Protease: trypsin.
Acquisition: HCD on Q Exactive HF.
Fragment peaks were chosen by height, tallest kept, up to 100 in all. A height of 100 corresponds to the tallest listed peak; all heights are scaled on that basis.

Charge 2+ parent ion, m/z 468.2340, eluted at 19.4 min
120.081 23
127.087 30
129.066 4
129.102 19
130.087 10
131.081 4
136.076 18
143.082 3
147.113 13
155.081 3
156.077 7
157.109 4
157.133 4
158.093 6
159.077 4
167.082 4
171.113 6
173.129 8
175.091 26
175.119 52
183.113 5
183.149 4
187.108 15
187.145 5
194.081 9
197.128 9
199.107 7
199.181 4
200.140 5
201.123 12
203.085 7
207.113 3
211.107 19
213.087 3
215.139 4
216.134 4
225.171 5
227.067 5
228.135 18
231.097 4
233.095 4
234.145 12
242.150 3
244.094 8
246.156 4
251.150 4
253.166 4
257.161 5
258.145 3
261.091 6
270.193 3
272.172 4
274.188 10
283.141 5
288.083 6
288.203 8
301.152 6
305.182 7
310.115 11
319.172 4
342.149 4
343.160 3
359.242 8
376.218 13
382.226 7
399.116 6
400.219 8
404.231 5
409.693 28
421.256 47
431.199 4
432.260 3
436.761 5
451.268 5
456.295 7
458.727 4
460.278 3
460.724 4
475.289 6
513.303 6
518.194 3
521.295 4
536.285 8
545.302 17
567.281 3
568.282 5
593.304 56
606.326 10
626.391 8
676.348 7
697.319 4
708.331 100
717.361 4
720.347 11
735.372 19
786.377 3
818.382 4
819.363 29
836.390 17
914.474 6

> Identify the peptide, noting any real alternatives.
VQDGDFVR, 99%

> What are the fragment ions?
120.081,immonium F
157.109,y1-H2O
158.093,y1-NH3
175.119,y1
200.140,a2
211.107,b2-NH3
228.135,b2
244.094,int QD
257.161,y2-NH3
274.188,y2
288.083,int DGD
343.160,b3
404.231,y3-NH3
409.693,y7-H2O++
421.256,y3
536.285,y4
593.304,y5
708.331,y6
818.382,y7-H2O
819.363,y7-NH3
836.390,y7

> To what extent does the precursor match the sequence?
Compared with the calculated m/z (468.2327), the error amounts to +2.8 ppm.